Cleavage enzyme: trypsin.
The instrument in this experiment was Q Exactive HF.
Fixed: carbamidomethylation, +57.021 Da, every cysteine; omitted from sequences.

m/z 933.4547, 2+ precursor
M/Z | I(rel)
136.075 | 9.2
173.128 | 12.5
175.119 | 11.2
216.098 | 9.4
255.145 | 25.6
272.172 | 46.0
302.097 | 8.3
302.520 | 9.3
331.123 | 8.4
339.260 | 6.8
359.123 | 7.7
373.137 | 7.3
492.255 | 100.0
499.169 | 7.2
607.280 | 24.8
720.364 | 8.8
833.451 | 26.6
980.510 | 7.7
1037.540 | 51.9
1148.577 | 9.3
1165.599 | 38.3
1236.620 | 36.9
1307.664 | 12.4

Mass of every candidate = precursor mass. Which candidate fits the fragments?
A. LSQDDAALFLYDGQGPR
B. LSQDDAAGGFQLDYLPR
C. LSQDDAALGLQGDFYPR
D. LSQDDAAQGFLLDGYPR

D, namely LSQDDAAQGFLLDGYPR. Counting the matched b and y ions gives 5 for A, 5 for B, 5 for C and 11 for D.

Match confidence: confident
Assignments: 492.255 [y4] | 1037.540 [y9] | 272.172 [y2] | 1165.599 [y10] | 1236.620 [y11] | 833.451 [y7] | 255.145 [y2-NH3] | 607.280 [y5] | 173.128 [a2] | 1307.664 [y12] | 175.119 [y1] | 216.098 [internal-SQ] | 1148.577 [y10-NH3] | 136.075 [imm Y] | 720.364 [y6] | 331.123 [internal-SQD] | 302.097 [internal-DDA] | 980.510 [y8] | 373.137 [internal-DDAA]